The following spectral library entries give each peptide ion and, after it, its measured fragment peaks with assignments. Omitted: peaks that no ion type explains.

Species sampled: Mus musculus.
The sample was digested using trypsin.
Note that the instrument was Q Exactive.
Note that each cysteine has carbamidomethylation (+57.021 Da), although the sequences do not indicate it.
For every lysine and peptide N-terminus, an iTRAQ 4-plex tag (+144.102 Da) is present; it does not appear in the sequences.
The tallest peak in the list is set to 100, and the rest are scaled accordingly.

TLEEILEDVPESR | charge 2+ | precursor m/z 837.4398
- (1315.634 21) [y11]
- (1057.561 18) [y9]
- (944.468 17) [y8]
- (730.415 17) [b5]
- (702.343 20) [y6]
- (617.326 75) [b4]
- (587.315 100) [y5]
- (488.284 36) [b3]
- (488.246 22) [y4]
- (471.220 26) [y4-NH3]
- (262.150 57) [y2]
- (246.158 32) [b1]
- (245.123 9) [y2-NH3]
- (227.102 19) [int PE]
- (218.161 28) [a1]
- (175.119 25) [y1]
- (145.108 27) [cleaved tag]
Probability correct: 0.99

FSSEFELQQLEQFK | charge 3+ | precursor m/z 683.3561
- (1112.539 7) [b8]
- (984.480 17) [b7]
- (936.527 11) [y6]
- (919.504 12) [y6-NH3]
- (871.396 100) [b6]
- (843.402 11) [a6]
- (808.469 22) [y5]
- (742.353 45) [b5]
- (714.358 10) [a5]
- (695.386 31) [y4]
- (677.376 14) [y4-H2O]
- (595.284 70) [b4]
- (577.273 11) [b4-H2O]
- (567.290 10) [a4]
- (566.343 13) [y3]
- (549.315 27) [y3-NH3]
- (548.332 9) [y3-H2O]
- (466.240 9) [b3]
- (438.283 54) [y2]
- (292.178 9) [b1]
- (291.215 90) [y1]
- (277.118 8) [int EF]
- (257.124 7) [int QQ]
- (243.134 7) [int EL]
- (242.150 14) [int LQ]
- (225.123 7) [int EL-H2O]
- (215.139 9) [int EL-CO]
- (145.109 31) [cleaved tag]
- (120.081 81) [imm. F]
- (102.055 15) [imm. E]
- (101.071 13) [imm. Q]
Probability correct: 0.99

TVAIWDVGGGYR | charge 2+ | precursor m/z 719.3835
- (1093.542 16) [y10]
- (909.420 20) [y8]
- (723.343 12) [y7]
- (608.316 43) [y6]
- (529.350 10) [b4]
- (416.263 45) [b3]
- (388.268 40) [a3]
- (345.226 18) [b2]
- (246.156 31) [b1]
- (175.119 100) [y1]
- (159.092 18) [imm. W]
- (158.092 26) [y1-NH3]
- (145.109 49) [cleaved tag]
- (136.076 46) [imm. Y]
- (112.087 10) [imm. R-NH3]
Probability correct: 0.98

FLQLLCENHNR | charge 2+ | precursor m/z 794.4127
- (1296.647 54) [y10]
- (1279.619 9) [y10-NH3]
- (1183.563 48) [y9]
- (1166.538 28) [y9-NH3]
- (1165.552 8) [y9-H2O]
- (1055.504 65) [y8]
- (1038.481 12) [y8-NH3]
- (942.420 68) [y7]
- (925.392 15) [y7-NH3]
- (829.336 55) [y6]
- (812.308 15) [y6-NH3]
- (669.306 16) [y5]
- (652.284 9) [y5-NH3]
- (646.404 32) [b4]
- (618.411 10) [a4]
- (540.264 46) [y4]
- (533.321 100) [b3]
- (523.235 19) [y4-NH3]
- (505.325 20) [a3]
- (426.220 15) [y3]
- (409.194 17) [y3-NH3]
- (405.261 35) [b2]
- (355.234 7) [int LQL]
- (292.177 73) [b1]
- (289.161 16) [y2]
- (274.121 7) [int LC]
- (272.135 13) [y2-NH3]
- (264.182 27) [a1]
- (252.109 22) [int NH]
- (242.150 9) [int LQ]
- (175.119 73) [y1]
- (158.092 12) [y1-NH3]
- (145.108 78) [cleaved tag]
- (133.043 11) [imm. C(cam)]
- (120.081 22) [imm. F]
- (110.071 33) [imm. H]
Probability correct: 0.99